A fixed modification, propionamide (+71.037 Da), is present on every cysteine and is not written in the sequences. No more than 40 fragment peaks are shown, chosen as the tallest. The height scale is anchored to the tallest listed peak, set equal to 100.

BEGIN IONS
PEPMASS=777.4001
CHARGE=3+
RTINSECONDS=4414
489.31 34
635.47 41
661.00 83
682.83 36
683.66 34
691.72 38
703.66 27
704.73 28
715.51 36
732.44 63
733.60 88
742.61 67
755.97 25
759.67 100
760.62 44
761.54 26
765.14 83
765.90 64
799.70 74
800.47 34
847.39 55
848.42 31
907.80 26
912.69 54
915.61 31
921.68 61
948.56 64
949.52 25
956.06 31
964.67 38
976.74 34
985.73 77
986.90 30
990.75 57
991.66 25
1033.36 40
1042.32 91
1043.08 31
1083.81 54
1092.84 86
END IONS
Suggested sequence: VHGGLGTVNATFDLTDGWQLTK
Confidence: 90%
Alternative assignments: none
Mods: none; Share of listed intensity explained: 38%; Bond coverage: 9 of 21; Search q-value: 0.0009
Peak labels: 489.31 is y4; 635.47 is b13++; 732.44 is y6; 742.61 is b15++; 847.39 is y7; 848.42 is y7 13C; 921.68 is b18++; 948.56 is y8; 949.52 is y8 13C; 985.73 is b19++; 990.75 is y18++; 1042.32 is b20++; 1092.84 is b21++

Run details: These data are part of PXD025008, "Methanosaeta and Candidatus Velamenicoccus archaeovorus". Sample details: run type: fraction series; organism: Methanosaeta and Candidatus Velamenicoccus archaeovorus (enrichment culture); material: cells; medium: methanogenic medium with limonene as carbon source; fraction: gel slice 10. The peptides come from proteins digested with trypsin. Acquisition details: instrument LTQ Orbitrap Velos, fragmentation CID. Fragment tolerance: 0.5 m/z.